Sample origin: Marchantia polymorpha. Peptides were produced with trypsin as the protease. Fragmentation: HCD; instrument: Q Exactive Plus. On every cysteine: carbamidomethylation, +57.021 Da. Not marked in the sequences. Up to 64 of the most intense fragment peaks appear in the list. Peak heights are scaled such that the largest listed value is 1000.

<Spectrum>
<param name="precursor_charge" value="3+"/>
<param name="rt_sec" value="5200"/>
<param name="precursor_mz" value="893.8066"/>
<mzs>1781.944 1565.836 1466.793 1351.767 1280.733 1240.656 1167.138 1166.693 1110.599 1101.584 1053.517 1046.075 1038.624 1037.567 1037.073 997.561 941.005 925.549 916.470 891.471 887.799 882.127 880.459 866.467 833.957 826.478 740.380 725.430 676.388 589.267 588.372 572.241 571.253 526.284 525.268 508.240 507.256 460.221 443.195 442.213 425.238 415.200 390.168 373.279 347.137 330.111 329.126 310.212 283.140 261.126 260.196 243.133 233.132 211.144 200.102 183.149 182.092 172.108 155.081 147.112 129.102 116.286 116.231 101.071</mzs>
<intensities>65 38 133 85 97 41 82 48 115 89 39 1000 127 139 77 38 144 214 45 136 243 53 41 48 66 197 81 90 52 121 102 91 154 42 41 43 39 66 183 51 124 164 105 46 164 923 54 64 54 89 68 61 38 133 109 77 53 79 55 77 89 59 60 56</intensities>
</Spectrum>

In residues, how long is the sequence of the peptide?
Residues: 24.

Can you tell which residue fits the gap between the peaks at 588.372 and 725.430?
A residue mass of 137.059, that of histidine (H), matches the observed gap of 137.058.

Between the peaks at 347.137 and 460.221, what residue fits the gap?
Observed difference: 113.084. Matching residue: leucine or isoleucine (L/I). Residue mass: 113.084.

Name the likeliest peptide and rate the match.
QAM[Oxidation]LEPLVDTVDANQIVTHSQLLK
Estimated probability: 0.99
Alternatives: none found

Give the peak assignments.
101.071 a1
129.102 y1-H2O
147.112 y1
172.108 a2
182.092 b2-H2O
183.149 int PL-CO
200.102 b2
211.144 int PL
233.132 int M[Oxidation]L-CO
243.133 int LE
260.196 y2
261.126 int M[Oxidation]L
283.140 b3-CH4SO
310.212 int PLV
329.126 b3-H2O
330.111 b3-NH3
347.137 b3
373.279 y3
390.168 int M[Oxidation]LE
425.238 int PLVD
442.213 b4-H2O
443.195 b4-NH3
460.221 b4
525.268 b5-CH4SO
526.284 int PLVDT
571.253 b5-H2O
572.241 b5-NH3
588.372 y5
589.267 b5
676.388 y12 2+
725.430 y6
826.478 y7
833.957 y15 2+
880.459 b8-H2O
887.799 p-H2O 3+
891.471 y16 2+
925.549 y8
941.005 y17 2+
1037.073 y19-H2O 2+
1037.567 y19-NH3 2+
1038.624 y9
1046.075 y19 2+
1101.584 y20-H2O 2+
1110.599 y20 2+
1166.693 y10
1167.138 y21 2+
1240.656 y22 2+
1280.733 y11
1351.767 y12
1466.793 y13
1781.944 y16

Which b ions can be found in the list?
b2, b3, b4 and b5.